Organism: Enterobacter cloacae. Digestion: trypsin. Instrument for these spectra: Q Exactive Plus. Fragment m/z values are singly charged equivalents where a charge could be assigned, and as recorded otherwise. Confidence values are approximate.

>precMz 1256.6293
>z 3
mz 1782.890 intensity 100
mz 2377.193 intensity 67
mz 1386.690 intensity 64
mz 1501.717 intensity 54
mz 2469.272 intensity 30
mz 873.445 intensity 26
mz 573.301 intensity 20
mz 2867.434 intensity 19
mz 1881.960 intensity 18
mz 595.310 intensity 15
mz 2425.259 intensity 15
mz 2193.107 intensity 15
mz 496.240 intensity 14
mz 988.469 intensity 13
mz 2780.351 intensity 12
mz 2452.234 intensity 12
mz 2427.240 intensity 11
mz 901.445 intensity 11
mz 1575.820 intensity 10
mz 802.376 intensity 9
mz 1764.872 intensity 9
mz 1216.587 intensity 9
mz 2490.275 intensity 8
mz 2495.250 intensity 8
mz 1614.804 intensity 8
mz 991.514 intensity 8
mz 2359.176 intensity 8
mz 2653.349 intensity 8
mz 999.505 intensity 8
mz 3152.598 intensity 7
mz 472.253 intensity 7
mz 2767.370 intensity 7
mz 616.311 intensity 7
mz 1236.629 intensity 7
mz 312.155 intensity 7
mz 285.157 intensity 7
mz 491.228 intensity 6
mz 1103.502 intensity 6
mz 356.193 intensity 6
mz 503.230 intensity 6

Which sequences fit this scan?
{"GVQAM(ox)LDAVVDYLPSPVDVPAIN(deam)GILDDGKDTPAER": "99%"}

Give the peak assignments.
285.157 = b3 | 312.155 = PVD internal | 356.193 = b4 | 472.253 = y4 | 496.240 = PSPVD internal | 503.230 = b5 | 573.301 = y5 | 595.310 = PSPVDV internal | 616.311 = b6 | 802.376 = b8 | 873.445 = y8 | 901.445 = b9 | 988.469 = y9 | 1103.502 = y10 | 1216.587 = y11 | 1236.629 = y24-H2O++ | 1386.690 = y13 | 1501.717 = y14 | 1614.804 = y15 | 1764.872 = y17-H2O | 1782.890 = y17 | 1881.960 = y18 | 2193.107 = y21 | 2359.176 = y23-H2O | 2377.193 = y23 | 2490.275 = y24 | 2653.349 = y25 | 2867.434 = y27 | 3152.598 = y30

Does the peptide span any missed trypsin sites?
Yes, 1: after K30.

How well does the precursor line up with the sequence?
Error +1.3 ppm vs. calculated m/z 1256.6277.